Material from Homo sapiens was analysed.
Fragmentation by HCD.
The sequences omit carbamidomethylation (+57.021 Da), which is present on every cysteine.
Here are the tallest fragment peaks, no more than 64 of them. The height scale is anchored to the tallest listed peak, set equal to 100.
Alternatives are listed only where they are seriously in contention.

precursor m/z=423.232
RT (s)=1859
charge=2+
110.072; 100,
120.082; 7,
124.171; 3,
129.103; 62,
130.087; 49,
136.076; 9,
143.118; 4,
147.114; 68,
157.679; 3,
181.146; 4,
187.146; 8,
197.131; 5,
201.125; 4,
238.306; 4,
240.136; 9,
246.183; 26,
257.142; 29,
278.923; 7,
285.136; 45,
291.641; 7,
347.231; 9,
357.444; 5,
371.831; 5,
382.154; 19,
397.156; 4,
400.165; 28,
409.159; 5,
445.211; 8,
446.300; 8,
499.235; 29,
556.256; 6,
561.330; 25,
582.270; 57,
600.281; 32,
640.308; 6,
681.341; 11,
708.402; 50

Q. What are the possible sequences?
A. HFDVTVK
Reliability: confident
Competing matches: none

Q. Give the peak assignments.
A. 110.07 = imm. H; 147.11 = y(1); 129.10 = y(1)-H2O; 582.27 = b(5)-H2O; 708.40 = y(6); 130.09 = y(1)-NH3; 285.14 = b(2); 600.28 = b(5); 257.14 = a(2); 499.24 = b(4); 400.17 = b(3); 246.18 = y(2); 561.33 = y(5); 382.15 = b(3)-H2O; 681.34 = b(6)-H2O; 347.23 = y(3); 446.30 = y(4); 291.64 = b(5)-H2O++; 120.08 = imm. F; 201.13 = internal-VT

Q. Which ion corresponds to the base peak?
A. m/z 110.072 = imm. H; the immonium ion of histidine.